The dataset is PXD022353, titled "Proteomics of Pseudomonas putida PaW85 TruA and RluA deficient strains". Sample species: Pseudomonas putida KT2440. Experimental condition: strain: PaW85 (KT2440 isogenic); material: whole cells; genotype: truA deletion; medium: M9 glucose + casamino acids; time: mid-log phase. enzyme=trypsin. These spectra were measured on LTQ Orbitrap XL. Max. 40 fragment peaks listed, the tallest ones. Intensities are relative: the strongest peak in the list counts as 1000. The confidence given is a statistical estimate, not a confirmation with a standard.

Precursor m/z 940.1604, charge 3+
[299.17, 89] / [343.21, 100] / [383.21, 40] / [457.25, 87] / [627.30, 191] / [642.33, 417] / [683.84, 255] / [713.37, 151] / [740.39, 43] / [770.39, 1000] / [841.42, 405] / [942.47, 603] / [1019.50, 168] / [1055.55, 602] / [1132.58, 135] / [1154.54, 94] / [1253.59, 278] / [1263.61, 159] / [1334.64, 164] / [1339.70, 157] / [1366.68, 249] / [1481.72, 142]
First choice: QTGLDPAQVDEVILGQVLTAGAGQNPAR
Estimated confidence: very likely, 90%
Runners-up: none
Mods: none; Monoisotopic mass: 2817.4621 Da; Precursor error: -1.0 ppm; Intensity explained: 77%; Bonds covered: 12 of 27; Protein match: Acetyl-CoA acetyltransferase (yqeF, Q88E32); Location: 40-67; Observed mass: 2817.459 Da
Explained peaks:
y3+	343.21
y4+	457.25
y6+	642.33
y7+	713.37
y8+	770.39
y9+	841.42
y10+	942.47
y11+	1055.55
y14+	1339.70
b11+	1154.54
b12+	1253.59
b13+	1366.68
internal AQV	299.17